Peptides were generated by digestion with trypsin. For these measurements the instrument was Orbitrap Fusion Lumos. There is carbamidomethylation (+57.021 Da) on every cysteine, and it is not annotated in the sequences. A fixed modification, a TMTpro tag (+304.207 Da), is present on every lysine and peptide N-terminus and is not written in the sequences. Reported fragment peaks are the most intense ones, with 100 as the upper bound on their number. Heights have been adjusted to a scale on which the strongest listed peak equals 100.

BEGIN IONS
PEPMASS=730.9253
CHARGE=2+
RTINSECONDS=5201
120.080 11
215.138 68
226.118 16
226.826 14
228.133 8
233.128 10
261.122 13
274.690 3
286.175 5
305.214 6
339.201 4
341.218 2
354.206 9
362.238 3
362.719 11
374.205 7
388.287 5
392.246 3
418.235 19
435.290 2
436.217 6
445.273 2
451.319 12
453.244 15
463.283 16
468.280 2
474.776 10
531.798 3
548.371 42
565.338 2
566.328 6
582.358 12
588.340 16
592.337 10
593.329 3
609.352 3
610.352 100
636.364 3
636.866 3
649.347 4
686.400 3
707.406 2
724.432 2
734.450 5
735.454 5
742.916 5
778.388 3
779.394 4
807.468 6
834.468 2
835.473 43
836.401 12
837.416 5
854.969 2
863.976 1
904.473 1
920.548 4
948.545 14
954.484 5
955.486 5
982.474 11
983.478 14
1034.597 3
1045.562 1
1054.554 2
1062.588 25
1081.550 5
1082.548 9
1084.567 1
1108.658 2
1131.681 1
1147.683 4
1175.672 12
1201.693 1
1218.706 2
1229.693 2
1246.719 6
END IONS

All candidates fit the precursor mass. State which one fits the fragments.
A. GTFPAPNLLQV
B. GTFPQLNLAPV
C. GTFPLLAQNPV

B, that is, GTFPQLNLAPV. The number of matched b and y ions is 4 for A, 11 for B and 6 for C.

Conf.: 99%
Interpreted peaks:
ion	m/z
y2	215.138
y3	286.175
b1	362.238
b2	463.283
b3	610.352
b4	707.406
b5	835.473
b6	948.545
b7	1062.588
b8	1175.672
b9	1246.719
y6-NH3	609.352
y8-NH3	834.468
b2-H2O	445.273
b3-H2O	592.337
b7-NH3	1045.562
b9-NH3	1229.693
a2	435.290
a3	582.358
a5	807.468
a6	920.548
a7	1034.597
a8	1147.683
int. PQ	226.118
int. LN	228.133
int. PQL	339.201
int. LNL	341.218
int. PQLN	453.244
int. PQLNL	566.328
F immonium	120.080
intact tag	305.214